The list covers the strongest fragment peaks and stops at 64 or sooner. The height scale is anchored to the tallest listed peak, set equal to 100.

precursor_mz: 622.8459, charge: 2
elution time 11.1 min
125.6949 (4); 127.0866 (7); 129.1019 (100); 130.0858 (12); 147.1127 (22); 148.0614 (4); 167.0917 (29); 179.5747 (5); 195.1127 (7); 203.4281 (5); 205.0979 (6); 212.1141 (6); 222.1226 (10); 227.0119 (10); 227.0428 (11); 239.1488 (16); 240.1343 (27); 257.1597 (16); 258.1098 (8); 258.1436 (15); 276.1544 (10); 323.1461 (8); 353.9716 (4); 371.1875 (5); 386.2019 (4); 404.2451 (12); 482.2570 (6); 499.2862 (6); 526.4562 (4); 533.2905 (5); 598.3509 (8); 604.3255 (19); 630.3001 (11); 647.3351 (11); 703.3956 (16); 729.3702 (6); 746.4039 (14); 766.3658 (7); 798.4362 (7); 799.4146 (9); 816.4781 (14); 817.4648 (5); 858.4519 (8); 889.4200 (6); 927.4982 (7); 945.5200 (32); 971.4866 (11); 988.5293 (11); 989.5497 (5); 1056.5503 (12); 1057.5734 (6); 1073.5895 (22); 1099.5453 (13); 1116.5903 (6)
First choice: KQEIVAEK[+43.0058]EK (80%)
Measured neutral mass: 1243.677 Da
Identified fragments: 147.1127 (y1), 276.1544 (y2), 647.3351 (y5), 746.4039 (y6), 988.5293 (y8), 1116.5903 (y9), 257.1597 (b2), 386.2019 (b3), 499.2862 (b4), 598.3509 (b5), 798.4362 (b7), 129.1019 (y1-18), 130.0858 (y1-17), 258.1436 (y2-18), 630.3001 (y5-17), 729.3702 (y6-17), 239.1488 (b2-18), 240.1343 (b2-17), 482.2570 (b4-17)

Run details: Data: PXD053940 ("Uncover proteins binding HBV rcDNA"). The specimen is from Homo sapiens. Experimental condition: strain: HepG2-NTCP-K7; material: cell extract; time: 5 min; extract: streptavidin bead pull-down, urea elution. Protease for the digest: trypsin. Acquisition details: instrument Orbitrap Exploris 480, fragmentation HCD.